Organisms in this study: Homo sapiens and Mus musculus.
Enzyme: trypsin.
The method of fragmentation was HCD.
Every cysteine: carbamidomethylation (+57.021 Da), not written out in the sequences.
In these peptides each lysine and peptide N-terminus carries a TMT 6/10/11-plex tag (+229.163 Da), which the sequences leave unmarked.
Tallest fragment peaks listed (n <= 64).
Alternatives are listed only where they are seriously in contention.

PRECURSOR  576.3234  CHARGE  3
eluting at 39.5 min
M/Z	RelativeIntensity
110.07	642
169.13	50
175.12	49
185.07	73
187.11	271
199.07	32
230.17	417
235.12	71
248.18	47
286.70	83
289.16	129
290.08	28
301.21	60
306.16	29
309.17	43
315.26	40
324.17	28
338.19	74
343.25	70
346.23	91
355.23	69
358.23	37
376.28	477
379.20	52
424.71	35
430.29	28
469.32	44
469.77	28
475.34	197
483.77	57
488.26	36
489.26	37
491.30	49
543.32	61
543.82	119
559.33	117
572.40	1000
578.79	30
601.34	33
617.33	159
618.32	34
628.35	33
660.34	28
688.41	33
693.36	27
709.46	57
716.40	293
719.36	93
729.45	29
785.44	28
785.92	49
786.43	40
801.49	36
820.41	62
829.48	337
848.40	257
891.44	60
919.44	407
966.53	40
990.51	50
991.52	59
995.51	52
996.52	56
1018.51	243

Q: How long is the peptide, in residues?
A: Number of residues: 11.

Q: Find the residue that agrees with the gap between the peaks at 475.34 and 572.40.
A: The match is proline (P): gap 97.06, residue mass 97.05.

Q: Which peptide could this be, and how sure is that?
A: ISECEAVHPVK 99%

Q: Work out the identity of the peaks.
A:
110.07  immonium H
230.17  cleaved tag
235.12  int HP
286.70  y3 2+
290.08  int EC
315.26  a1
343.25  b1
355.23  y4 2+
376.28  y1
430.29  b2
475.34  y2
559.33  b3
572.40  y3
709.46  y4
719.36  b4
820.41  a5
848.40  b5
891.44  a6
919.44  b6
990.51  a7
991.52  a7 M+1
1018.51  b7

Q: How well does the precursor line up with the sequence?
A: Expected m/z 576.3236; deviation -0.3 ppm.

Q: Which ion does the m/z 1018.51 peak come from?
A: The annotation at m/z 1018.51 is b7, which stands for the first 7 residues (ISECEAV), charge 1+.